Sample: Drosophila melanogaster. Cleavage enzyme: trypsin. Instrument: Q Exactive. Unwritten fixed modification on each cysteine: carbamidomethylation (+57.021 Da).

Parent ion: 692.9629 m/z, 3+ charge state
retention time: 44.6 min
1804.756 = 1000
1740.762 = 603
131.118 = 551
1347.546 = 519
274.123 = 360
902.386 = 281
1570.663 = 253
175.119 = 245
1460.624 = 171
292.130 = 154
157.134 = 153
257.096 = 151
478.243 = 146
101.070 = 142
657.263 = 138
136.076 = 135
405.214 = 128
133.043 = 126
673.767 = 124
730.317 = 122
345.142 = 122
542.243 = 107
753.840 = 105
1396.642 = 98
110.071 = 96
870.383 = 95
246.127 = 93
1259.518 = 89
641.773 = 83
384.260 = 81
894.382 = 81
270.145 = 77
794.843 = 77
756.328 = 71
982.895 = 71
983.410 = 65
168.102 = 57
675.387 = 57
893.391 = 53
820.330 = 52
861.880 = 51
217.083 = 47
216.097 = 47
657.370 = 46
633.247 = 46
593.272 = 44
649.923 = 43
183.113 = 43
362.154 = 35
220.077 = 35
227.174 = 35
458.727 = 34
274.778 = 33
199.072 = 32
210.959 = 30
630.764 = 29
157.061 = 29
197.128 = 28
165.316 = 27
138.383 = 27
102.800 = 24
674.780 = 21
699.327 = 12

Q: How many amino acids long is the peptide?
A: A total of 17 residues.

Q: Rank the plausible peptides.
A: LCSEQLSSQSHYDYGM(ox)R - 99%

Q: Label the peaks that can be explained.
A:
101.07 → Q immonium
110.07 → H immonium
133.04 → C(cam) immonium
136.08 → Y immonium
175.12 → y1+
246.13 → a2+
274.12 → b2+
345.14 → SEQ internal
362.15 → y3-NH3+
478.24 → y4-CH4SO+
542.24 → y4+
593.27 → y5-CH4SO+
641.77 → y11-CH4SO++
657.26 → y5+
673.77 → y11++
730.32 → y12++
756.33 → y6-CH4SO+
820.33 → y6+
870.38 → y15-CH4SO++
893.39 → y15-H2O++
902.39 → y15++
1259.52 → y10+
1570.66 → y13-NH3+

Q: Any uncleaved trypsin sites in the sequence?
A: Missed cleavages: none.

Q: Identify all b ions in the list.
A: b2.

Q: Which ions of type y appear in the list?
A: y1, y4, y5, y6, y10, y11, y12 and y15.

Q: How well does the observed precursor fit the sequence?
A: Error in ppm: -0.4 (calculated m/z 692.9632).